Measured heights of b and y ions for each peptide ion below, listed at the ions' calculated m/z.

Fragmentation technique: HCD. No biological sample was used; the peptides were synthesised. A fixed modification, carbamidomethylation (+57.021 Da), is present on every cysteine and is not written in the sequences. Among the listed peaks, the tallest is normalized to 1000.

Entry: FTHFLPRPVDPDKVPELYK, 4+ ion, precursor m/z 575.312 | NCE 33
147.113 205 (y1);
249.123 68 (b2);
310.176 151 (y2);
325.181 301 (y5++);
386.182 164 (b3);
423.260 137 (y3);
533.251 96 (b4);
544.803 288 (y9++);
550.631 96 (b14+++);
552.303 82 (y4);
602.316 27 (y10++);
605.822 356 (b10++);
625.997 55 (b16+++);
646.335 110 (b5);
649.356 1000 (y5);
651.851 137 (y11++);
684.042 178 (y17+++);
711.862 164 (b12++);
717.725 41 (y18+++);
718.046 41 (b18+++);
748.424 164 (y6);
775.909 123 (b13++);
825.444 219 (b14++);
826.954 55 (y14++);
876.519 55 (y7);
883.496 41 (y15++);
899.489 27 (b7);
957.030 68 (y16++);
991.546 55 (y8);
1210.637 68 (b10)

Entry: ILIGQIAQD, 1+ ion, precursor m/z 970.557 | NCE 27
227.175 280 (b2);
262.103 160 (y2);
333.140 140 (y3);
340.259 170 (b3);
397.281 60 (b4);
446.225 110 (y4);
525.340 1000 (b5);
574.283 120 (y5);
631.305 120 (y6);
638.424 450 (b6);
709.461 230 (b7);
744.389 180 (y7);
837.519 130 (b8);
857.473 30 (y8)

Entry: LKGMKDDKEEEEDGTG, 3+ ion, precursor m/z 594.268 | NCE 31
177.087 440 (y2);
234.108 20 (y3);
242.186 340 (b2);
299.208 30 (b3);
337.189 30 (b6++);
430.248 20 (b4);
458.750 60 (b8++);
523.271 100 (b9++);
558.343 60 (b5);
587.792 110 (b10++);
652.314 160 (b11++);
673.370 110 (b6);
716.835 360 (b12++);
770.309 100 (y14++);
774.348 450 (b13++);
788.397 60 (b7);
802.859 1000 (b14++);
834.357 50 (y15++);
853.383 170 (b15++)